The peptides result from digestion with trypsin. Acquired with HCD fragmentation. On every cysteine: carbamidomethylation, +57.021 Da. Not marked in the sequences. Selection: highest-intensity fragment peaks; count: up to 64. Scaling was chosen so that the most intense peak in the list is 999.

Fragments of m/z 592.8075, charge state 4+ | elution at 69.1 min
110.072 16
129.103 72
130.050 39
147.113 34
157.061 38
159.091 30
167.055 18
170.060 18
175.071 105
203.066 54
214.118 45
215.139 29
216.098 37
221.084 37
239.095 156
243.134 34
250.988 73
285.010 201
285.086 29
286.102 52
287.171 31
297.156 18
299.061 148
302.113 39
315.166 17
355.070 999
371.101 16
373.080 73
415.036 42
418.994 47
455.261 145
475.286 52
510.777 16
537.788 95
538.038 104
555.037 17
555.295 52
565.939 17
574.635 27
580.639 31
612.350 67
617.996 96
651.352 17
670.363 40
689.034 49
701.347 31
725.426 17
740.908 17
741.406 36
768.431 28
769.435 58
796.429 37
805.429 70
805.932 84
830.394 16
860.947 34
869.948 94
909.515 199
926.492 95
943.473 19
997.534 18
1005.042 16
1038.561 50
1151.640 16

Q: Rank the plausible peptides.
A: DSTGGVLEESNKIEPSLHSLQK
Estimated confidence: 99%
Competing matches: none

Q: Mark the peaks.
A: y1 (147.113), y4 (475.286), y5 (612.350), y6 (725.426), y8 (909.515), y8++ (455.261), y9 (1038.561), y10 (1151.640), y13++ (740.908), y14++ (805.429), y15++ (869.948), y16++ (926.492), y16+++ (617.996), y19+++ (689.034), b2 (203.066), y1-H2O (129.103), y9-H2O++ (510.777), y14-H2O++ (796.429), y15-H2O++ (860.947), b3-H2O (286.102), a2 (175.071), int(GGV) (214.118), int(TGG) (216.098), int(TGGV) (315.166), imm H (110.072), y14++ isotope (805.932)